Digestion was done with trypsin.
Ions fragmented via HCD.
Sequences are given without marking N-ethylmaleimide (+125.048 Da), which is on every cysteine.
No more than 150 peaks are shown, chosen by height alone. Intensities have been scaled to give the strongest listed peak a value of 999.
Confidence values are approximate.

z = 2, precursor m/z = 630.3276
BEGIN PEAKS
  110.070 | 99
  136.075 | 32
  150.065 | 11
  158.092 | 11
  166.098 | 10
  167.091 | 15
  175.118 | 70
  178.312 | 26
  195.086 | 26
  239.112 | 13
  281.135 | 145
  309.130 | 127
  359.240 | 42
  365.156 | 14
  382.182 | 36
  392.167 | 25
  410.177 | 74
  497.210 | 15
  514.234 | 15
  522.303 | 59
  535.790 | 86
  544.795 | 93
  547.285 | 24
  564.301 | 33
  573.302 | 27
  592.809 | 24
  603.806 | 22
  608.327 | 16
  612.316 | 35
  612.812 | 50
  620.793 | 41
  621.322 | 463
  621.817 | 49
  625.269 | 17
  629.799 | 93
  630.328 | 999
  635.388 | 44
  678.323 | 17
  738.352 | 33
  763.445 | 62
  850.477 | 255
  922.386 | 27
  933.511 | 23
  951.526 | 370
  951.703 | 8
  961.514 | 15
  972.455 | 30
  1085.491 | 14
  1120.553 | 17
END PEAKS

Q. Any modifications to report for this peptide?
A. No, none.

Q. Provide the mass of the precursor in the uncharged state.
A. The neutral mass is 1258.641 Da, from (m/z − 1.00728) × 2.

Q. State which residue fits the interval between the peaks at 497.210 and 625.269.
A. Gap 128.059: glutamine (Q), residue mass 128.059.

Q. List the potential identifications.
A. {"GGGHTSQLYALR": "99%"}

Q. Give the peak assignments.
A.
175.12 y1 +R
359.24 y3 +AL
522.30 y4 +Y
635.39 y5 +L
763.45 y6 +Q
850.48 y7 +S
951.53 y8 +T
544.80 y9^2 +H
573.30 y10^2 +G
309.13 b4
410.18 b5 +T
497.21 b6 +S
625.27 b7 +Q
738.35 b8 +L
972.46 b10 +YA
158.09 y1-NH3
933.51 y8-H2O
535.79 y9-H2O^2
564.30 y10-H2O^2
592.81 y11-H2O^2
392.17 b5-H2O
281.14 a4
382.18 a5
621.32 precursor-H2O^2
630.33 precursor^2
167.09 internal GH-CO
195.09 internal GH
239.11 internal HT
110.07 imm. H
136.08 imm. Y

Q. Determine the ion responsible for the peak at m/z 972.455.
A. Peak m/z 972.455 -> b10: the first 10 residues (GGGHTSQLYA), charge 1+.

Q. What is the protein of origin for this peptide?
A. RHTO0S22e00452g1_1 (RHTO0S_22e00452g, A0A061BHV9, Rhodotorula toruloides), residues 80 to 91 (shared; other genes: 2).

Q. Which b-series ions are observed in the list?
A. b4, b5, b6, b7, b8 and b10.